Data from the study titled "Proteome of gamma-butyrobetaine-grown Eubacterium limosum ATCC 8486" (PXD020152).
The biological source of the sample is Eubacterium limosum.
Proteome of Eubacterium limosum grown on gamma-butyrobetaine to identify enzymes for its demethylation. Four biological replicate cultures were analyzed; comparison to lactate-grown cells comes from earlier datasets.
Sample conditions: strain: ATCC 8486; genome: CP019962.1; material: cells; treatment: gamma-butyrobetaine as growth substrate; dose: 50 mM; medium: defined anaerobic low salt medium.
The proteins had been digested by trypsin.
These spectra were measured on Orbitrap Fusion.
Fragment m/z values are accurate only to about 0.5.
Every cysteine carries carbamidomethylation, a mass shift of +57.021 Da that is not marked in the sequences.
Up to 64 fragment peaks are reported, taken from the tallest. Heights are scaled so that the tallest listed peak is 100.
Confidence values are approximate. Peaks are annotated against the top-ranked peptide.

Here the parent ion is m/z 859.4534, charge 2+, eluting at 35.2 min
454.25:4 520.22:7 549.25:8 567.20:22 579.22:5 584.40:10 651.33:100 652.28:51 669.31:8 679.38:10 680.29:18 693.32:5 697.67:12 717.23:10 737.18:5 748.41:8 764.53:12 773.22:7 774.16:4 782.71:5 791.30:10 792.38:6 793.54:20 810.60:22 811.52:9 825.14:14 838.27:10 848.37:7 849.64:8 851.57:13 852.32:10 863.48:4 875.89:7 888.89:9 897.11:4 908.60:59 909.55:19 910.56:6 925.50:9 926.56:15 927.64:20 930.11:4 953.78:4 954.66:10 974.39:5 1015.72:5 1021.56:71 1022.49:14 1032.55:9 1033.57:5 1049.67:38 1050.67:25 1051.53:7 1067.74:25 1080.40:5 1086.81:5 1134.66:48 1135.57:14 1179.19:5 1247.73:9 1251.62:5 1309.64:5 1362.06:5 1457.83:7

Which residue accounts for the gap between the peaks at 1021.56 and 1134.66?
The separation is 113.10, consistent with leucine or isoleucine (L/I) at residue mass 113.08.

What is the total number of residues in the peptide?
16 amino acid residues.

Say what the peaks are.
651.33 = y5, 764.53 = y6, 851.57 = y7, 908.60 = y8, 1021.56 = y9, 1134.66 = y10, 1247.73 = y11, 584.40 = b6, 697.67 = b7, 810.60 = b8, 954.66 = b10, 1067.74 = b11, 1457.83 = y13-NH3, 454.25 = b5-NH3, 679.38 = b7-H2O, 793.54 = b8-NH3, 849.64 = b9-H2O, 1049.67 = b11-H2O, 652.28 = y5 M+1, 811.52 = b8 M+1, 909.55 = y8 M+1, 1022.49 = y9 M+1, 1135.57 = y10 M+1

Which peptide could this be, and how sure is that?
1. GEGLNLIIGSIPYEDK (high)

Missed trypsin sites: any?
No missed sites.